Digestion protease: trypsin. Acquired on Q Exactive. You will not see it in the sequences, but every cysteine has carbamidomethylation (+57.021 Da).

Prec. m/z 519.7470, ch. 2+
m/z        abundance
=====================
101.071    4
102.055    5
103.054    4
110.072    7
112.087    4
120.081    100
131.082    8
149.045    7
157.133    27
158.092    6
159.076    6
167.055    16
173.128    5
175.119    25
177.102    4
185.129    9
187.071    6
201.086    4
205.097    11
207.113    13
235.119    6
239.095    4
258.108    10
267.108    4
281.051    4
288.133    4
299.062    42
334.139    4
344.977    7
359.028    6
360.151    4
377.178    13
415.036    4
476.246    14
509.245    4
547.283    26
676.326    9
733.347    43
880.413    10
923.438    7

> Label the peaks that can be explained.
175.119 is y1; 377.178 is y3; 476.246 is y4; 547.283 is y5; 676.326 is y6; 733.347 is y7; 880.413 is y8; 159.076 is b2; 158.092 is y1-NH3; 360.151 is y3-NH3; 288.133 is b3-H2O; 131.082 is a2; 177.102 is internal FG-CO; 187.071 is internal GE; 201.086 is internal EA; 205.097 is internal FG; 258.108 is internal GEA; 334.139 is internal FGE; 102.055 is Imm-E; 112.087 is Imm-R-NH3; 120.081 is Imm-F

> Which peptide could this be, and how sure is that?
* ASFGEAVSDR (0.99)